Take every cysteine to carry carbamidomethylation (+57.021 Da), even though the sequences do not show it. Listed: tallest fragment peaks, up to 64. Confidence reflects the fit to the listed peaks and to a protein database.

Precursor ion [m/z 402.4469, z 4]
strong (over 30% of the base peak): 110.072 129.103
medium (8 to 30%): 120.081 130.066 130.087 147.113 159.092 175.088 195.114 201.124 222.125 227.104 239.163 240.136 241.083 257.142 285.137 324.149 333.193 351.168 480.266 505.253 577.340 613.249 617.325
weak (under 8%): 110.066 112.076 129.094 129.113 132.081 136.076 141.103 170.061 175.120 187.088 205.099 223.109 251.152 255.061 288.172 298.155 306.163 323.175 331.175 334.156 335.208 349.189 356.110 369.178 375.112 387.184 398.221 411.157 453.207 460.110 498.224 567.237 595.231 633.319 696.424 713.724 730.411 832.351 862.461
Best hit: VEKEEDM[+15.9949]IHFWK (confidence 0.90)
Elemental formula: C73H107N17O22S
Calculated monoisotopic mass: 1605.7497 Da
Mass error: +5.4 ppm
Matched intensity: 49%
Bonds covered: 5 of 11
From protein: NMDA receptor synaptonuclear signaling and neuronal migration factor (NSMF, Q6X4W1)
Location: 431-442
Assigned peaks: 110.072 imm. H, 120.081 imm. F, 129.103 y1-H2O, 130.087 y1-NH3, 147.113 y1, 159.092 imm. W, 201.124 a2, 333.193 y2, 398.221 int(IHF), 480.266 y3, 617.325 y4, 730.411 y5

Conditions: The analysed material came from Homo sapiens. The peptides result from digestion with trypsin. Fragmentation method: HCD.